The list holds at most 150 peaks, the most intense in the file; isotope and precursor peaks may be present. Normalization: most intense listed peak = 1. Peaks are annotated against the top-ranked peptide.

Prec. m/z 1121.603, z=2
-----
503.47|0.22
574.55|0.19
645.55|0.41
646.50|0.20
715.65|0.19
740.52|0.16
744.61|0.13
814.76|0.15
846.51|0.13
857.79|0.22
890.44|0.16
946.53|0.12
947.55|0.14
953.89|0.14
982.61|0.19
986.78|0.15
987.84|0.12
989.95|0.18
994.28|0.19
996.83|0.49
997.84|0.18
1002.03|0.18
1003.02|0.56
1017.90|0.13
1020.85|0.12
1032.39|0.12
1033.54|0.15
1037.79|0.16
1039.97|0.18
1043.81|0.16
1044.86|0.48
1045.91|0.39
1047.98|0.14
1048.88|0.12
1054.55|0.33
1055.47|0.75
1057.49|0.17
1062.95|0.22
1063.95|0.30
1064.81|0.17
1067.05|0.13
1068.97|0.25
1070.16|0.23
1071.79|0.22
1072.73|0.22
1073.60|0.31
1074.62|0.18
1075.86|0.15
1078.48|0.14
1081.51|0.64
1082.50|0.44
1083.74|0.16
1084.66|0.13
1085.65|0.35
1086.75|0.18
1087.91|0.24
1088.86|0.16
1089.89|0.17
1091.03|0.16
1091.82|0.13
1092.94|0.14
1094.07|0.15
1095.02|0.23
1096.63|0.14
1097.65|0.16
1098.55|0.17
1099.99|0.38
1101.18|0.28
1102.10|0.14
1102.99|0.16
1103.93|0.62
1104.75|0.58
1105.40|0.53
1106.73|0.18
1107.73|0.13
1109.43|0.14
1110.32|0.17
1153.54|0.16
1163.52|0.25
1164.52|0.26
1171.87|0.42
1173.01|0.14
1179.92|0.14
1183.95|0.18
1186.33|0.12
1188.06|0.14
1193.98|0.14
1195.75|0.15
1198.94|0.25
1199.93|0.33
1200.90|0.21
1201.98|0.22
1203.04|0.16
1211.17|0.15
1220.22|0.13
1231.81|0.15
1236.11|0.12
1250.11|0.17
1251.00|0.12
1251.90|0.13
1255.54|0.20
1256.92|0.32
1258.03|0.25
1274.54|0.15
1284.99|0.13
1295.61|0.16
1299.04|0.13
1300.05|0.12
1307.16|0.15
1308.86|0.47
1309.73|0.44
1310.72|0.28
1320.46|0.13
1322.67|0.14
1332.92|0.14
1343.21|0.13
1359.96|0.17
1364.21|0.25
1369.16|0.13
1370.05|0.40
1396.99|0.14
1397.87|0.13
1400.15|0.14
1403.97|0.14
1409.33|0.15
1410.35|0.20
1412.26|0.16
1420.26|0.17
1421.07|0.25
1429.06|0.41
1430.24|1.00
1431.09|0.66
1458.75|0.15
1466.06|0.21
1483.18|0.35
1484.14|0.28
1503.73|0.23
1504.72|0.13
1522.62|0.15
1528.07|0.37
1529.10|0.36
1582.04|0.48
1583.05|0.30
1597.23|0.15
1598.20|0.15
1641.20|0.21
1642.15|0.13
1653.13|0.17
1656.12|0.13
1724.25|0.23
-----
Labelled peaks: y10 = 1044.86, y12 +LV = 1256.92, y14 +GD = 1429.06, y15 +V = 1528.07, y16 +I = 1641.20, b6 = 715.65, b7 +V = 814.76, b9 +GD = 986.78, b10 +L = 1099.99, b11 +V = 1198.94, b15 = 1597.23, a5 = 574.55, y10 13C = 1045.91, b10 13C = 1101.18, y12 13C = 1258.03, y15 13C = 1529.10, b15 13C = 1598.20, y16 13C = 1642.15
Proposed peptide: YTSLHIVGDLVGLLDALGEEK (good)
Intensity explained: 14%
Observed mass: 2241.191 Da
Order taken from the database: Y1-H5, G8-D9, G12-D15, A16-K21

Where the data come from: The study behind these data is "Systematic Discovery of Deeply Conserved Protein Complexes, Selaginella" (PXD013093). Sample source (organism): Selaginella moellendorffii. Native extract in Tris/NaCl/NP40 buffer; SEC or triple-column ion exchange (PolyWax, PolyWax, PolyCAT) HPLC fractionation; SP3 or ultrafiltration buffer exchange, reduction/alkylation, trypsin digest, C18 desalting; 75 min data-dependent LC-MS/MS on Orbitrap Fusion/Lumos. Sample details: run type: fraction series; material: green tissue; extract: native protein extract, size exclusion chromatography; fraction: SEC fraction 23. The digesting enzyme was trypsin. Instrument of acquisition: Orbitrap Fusion Lumos. Fragments were measured at unit resolution, so match them within 0.5 m/z.